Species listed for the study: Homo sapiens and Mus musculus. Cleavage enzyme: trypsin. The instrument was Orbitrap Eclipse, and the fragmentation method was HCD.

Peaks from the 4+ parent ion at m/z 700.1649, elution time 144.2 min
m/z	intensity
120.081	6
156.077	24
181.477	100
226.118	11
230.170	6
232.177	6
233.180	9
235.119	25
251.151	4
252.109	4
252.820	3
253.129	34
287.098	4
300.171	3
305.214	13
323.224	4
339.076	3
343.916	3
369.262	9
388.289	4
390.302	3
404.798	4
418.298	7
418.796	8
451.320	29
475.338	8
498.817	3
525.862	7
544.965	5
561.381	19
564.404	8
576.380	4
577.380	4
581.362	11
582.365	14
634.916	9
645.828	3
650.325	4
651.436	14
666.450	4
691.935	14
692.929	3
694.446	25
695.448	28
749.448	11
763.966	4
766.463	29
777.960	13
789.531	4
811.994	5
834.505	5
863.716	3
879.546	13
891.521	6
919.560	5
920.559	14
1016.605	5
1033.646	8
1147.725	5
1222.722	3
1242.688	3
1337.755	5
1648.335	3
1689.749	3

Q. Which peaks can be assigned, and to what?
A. 451.320 -> y1 | 564.404 -> y2 | 651.436 -> y3 | 766.463 -> y4 | 879.546 -> y5 | 1016.605 -> y6 | 369.262 -> b1^2 | 418.796 -> b2^2 | 475.338 -> b3^2 | 525.862 -> b4^2 | 561.381 -> b5^2 | 634.916 -> b6^2 | 691.935 -> b7^2 | 749.448 -> b8^2 | 777.960 -> b9^2 | 834.505 -> b10^2 | 891.521 -> b11^2 | 287.098 -> internal-NDG | 120.081 -> imm(F) | 305.214 -> whole tag

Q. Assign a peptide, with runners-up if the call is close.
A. [TMTpro]-K[TMTpro]VITAFNDGLNHLDSLK[TMTpro]
Reliability: 99%

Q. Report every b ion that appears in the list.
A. b1, b2, b3, b4, b5, b6, b7, b8, b9, b10 and b11.

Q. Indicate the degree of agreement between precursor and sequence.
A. m/z (calc) = 700.1653; error = -0.5 ppm.

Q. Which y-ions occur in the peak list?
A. y1, y2, y3, y4, y5 and y6.

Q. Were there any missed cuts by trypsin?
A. 1, namely after K1.